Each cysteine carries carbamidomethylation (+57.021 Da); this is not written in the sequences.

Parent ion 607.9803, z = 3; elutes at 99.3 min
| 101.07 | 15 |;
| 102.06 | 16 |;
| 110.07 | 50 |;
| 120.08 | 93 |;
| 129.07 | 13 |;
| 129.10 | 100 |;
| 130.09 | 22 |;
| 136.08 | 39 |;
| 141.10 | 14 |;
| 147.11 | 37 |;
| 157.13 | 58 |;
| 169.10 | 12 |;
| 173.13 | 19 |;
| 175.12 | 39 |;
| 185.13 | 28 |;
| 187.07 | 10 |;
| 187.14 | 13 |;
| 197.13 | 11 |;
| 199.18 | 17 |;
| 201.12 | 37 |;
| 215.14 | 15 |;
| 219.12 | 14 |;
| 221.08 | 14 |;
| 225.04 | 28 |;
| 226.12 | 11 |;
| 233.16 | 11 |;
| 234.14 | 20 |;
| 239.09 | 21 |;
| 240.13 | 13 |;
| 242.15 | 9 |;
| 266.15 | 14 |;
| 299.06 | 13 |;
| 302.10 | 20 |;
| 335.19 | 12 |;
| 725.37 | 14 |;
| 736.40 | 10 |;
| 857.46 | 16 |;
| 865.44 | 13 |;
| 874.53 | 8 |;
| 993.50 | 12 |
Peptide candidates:
* LADDLSTLQEKMAATSK (0.90)
Chemical formula: C76H132N20O29S
Precursor error: +0.1 ppm
Matched intensity: 39%
Observed mass: 1820.919 Da
Fragment annotation: 101.07 is imm Q, 102.06 is imm E, 129.10 is y(1)-18, 130.09 is y(1)-17, 147.11 is y(1), 157.13 is a(2), 185.13 is b(2), 234.14 is y(2), 302.10 is internal ADD, 335.19 is y(3), 736.40 is y(7), 865.44 is y(8), 993.50 is y(9)

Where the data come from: Sample source (organism): Homo sapiens. Enzyme used for proteolysis: trypsin. Ions fragmented via HCD.